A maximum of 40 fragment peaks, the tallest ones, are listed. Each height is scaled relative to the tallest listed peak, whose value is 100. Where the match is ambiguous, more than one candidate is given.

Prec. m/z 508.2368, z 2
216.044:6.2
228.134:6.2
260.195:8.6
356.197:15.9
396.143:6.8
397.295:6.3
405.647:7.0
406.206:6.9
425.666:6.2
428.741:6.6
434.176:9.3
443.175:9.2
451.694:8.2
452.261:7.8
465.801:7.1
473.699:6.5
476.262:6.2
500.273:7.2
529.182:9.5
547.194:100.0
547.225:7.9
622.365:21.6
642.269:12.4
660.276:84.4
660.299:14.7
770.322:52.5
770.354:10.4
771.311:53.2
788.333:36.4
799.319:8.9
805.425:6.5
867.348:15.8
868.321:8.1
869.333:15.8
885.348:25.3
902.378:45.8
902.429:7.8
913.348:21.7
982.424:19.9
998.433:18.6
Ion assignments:
- 216.04: Y(ph) immonium
- 228.13: b2
- 356.20: b3
- 443.18: y6-NH3++
- 451.69: y6++
- 529.18: y3-H2O
- 547.19: y3
- 642.27: y4-H2O
- 660.28: y4
- 770.32: y5-H2O
- 771.31: y5-NH3
- 788.33: y5
- 885.35: y6-NH3
- 902.38: y6
Sequence: LNQLY[Phospho]ER [firm]
Modified residues: phosphorylation on Y5
Elemental formula: C41H67N12O16P
Mass error: +5.4 ppm
Matched intensity: 63%
Bond coverage: 4 of 6
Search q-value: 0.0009
Protein's organism: Homo sapiens
Measured neutral mass: 1014.459 Da
Stretches of unproven order: Y5-R7

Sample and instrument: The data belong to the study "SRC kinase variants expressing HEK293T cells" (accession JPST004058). The sample analysed here came from Homo sapiens. Digestion of the proteins employed trypsin.